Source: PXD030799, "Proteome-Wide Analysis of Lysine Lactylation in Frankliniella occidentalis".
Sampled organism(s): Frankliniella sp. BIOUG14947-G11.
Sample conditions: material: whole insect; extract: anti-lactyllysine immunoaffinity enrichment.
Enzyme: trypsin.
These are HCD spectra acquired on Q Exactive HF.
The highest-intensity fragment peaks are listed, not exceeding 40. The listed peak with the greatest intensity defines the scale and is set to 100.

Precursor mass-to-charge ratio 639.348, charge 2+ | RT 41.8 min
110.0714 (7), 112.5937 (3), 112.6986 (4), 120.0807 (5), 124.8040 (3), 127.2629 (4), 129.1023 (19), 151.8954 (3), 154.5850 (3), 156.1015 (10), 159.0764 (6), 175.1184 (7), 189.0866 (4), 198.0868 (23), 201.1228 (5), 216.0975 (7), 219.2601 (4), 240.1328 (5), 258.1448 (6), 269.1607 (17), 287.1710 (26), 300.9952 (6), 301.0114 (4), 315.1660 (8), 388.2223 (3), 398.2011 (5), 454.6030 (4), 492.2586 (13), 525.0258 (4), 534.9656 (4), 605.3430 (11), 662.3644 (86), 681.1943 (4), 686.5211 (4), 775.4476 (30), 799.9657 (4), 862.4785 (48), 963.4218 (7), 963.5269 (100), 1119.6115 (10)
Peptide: GTGVTSIGLMK[+58.0055]R, probability 75%
Ion assignments: 159.0764 b2 | 175.1184 y1 | 189.0866 int(TS) | 198.0868 b3-H2O | 201.1228 int(VT) | 216.0975 b3 | 240.1328 int(TGV-H2O) | 258.1448 int(TGV) | 287.1710 a4 | 315.1660 b4 | 398.2011 b5-H2O | 492.2586 y3 | 605.3430 y4 | 662.3644 y5 | 775.4476 y6 | 862.4785 y7 | 963.5269 y8 | 1119.6115 y10